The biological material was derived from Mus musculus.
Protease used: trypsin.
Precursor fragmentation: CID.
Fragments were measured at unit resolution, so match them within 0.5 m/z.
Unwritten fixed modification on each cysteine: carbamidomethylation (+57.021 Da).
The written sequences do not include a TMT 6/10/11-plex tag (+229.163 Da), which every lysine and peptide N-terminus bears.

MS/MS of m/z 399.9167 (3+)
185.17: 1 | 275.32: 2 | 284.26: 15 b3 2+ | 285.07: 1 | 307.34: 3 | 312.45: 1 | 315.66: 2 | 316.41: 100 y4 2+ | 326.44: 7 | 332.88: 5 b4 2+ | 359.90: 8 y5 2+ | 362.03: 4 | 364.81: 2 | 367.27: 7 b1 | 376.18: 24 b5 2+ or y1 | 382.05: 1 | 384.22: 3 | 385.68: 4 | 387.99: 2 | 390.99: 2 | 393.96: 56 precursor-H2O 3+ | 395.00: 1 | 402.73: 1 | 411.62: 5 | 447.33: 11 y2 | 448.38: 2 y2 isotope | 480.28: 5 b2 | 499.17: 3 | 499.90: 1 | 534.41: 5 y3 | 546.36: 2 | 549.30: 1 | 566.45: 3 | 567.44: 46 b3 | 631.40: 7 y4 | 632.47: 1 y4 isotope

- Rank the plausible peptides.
  #1 HISPSAK 99%

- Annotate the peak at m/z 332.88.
  m/z 332.88 is b4 2+: the first 4 residues (HISP), charge 2+.